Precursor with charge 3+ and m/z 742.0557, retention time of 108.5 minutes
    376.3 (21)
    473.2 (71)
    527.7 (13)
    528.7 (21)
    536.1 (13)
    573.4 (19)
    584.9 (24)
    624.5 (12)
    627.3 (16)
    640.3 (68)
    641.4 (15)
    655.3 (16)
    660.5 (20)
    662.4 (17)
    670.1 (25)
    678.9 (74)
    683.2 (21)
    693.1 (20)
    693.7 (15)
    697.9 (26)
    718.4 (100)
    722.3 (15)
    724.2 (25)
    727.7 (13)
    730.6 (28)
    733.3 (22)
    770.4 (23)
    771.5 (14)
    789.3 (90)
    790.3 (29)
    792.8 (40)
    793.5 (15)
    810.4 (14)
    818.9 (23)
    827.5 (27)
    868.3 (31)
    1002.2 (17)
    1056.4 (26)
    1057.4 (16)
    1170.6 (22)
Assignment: (tmt)-MVISEPGLNWDIS(ph)PK(tmt) (confident)
Formula: C92[13C]8H161N20[15N]2O30PS | Calculated monoisotopic mass: 2223.1416 Da | Mass error: +1.6 ppm | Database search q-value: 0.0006 | Organism: Homo sapiens | Measured neutral mass: 2223.145 Da | Order taken from the database: M1-I3, P6-L8, D11-I12
Peak assignments:
    376.3 (21) (y(1))
    473.2 (71) (y(2))
    527.7 (13) (y(6)++)
    528.7 (21) (b(8)++)
    536.1 (13) (n/a)
    573.4 (19) (b(3))
    584.9 (24) (y(7)++)
    624.5 (12) (n/a)
    627.3 (16) (n/a)
    640.3 (68) (y(3))
    641.4 (15) (n/a)
    655.3 (16) (y(4)-H3PO4)
    660.5 (20) (b(4))
    662.4 (17) (n/a)
    670.1 (25) (y(9)++ or b(10)-H2O++)
    678.9 (74) (b(10)++)
    683.2 (21) (n/a)
    693.1 (20) (n/a)
    693.7 (15) (n/a)
    697.9 (26) (n/a)
    718.4 (100) (y(10)++)
    722.3 (15) (n/a)
    724.2 (25) (n/a)
    727.7 (13) (n/a)
    730.6 (28) (n/a)
    733.3 (22) (n/a)
    770.4 (23) (y(5)-H3PO4)
    771.5 (14) (y(5)-H3PO4 M+1)
    789.3 (90) (b(5))
    790.3 (29) (b(5) M+1)
    792.8 (40) (b(12)++)
    793.5 (15) (n/a)
    810.4 (14) (n/a)
    818.9 (23) (n/a)
    827.5 (27) (b(13)-H3PO4++)
    868.3 (31) (y(5))
    1002.2 (17) (n/a)
    1056.4 (26) (b(8))
    1057.4 (16) (b(8) M+1)
    1170.6 (22) (b(9))

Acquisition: Sample from Homo sapiens. The peptides come from proteins digested with trypsin. Fragmentation was carried out by CID, with Orbitrap Fusion Lumos as the instrument. Low-resolution MS/MS; allow 0.5 m/z on fragment masses.